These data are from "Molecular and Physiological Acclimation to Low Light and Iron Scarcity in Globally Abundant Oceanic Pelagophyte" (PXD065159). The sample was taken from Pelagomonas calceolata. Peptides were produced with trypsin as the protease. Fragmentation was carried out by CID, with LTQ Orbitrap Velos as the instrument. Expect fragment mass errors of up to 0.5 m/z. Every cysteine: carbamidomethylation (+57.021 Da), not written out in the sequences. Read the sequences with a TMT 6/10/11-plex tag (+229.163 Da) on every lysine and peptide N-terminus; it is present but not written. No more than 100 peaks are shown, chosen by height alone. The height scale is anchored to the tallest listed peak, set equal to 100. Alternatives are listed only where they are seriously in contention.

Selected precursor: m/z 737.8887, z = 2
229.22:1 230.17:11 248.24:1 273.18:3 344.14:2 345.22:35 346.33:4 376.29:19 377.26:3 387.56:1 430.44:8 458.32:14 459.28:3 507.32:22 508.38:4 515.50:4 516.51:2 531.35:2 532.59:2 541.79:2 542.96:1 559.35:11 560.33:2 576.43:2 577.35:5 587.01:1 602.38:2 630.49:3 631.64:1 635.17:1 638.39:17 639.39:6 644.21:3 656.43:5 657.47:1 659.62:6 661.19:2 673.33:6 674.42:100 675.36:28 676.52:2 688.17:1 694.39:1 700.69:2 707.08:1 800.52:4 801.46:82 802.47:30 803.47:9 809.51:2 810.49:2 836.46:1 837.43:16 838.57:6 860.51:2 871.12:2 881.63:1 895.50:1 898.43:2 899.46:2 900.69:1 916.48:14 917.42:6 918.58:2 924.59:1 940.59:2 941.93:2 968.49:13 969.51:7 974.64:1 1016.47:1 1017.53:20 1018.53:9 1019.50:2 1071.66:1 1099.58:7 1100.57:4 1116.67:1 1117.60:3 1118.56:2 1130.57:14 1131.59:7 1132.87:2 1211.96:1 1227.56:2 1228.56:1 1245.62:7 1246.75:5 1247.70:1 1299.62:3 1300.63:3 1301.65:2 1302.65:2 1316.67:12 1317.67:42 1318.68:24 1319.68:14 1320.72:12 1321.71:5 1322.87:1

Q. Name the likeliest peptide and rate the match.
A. DLTDYMMK, probability 0.99

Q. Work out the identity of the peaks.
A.
* 376.29 = y1
* 507.32 = y2
* 638.39 = y3
* 801.46 = y4
* 916.48 = y5
* 1017.53 = y6
* 1130.57 = y7
* 345.22 = b1
* 458.32 = b2
* 559.35 = b3
* 674.42 = b4
* 837.43 = b5
* 968.49 = b6
* 1099.58 = b7
* 898.43 = y5-H2O
* 656.43 = b4-H2O
* 430.44 = a2
* 377.26 = y1 isotope
* 459.28 = b2 isotope
* 508.38 = y2 isotope
* 560.33 = b3 isotope
* 639.39 = y3 isotope
* 657.47 = b4-H2O isotope
* 675.36 = b4 isotope
* 802.47 = y4 isotope
* 838.57 = b5 isotope
* 917.42 = y5 isotope
* 969.51 = b6 isotope
* 1018.53 = y6 isotope
* 1100.57 = b7 isotope
* 1131.59 = y7 isotope

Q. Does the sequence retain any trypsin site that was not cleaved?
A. Zero.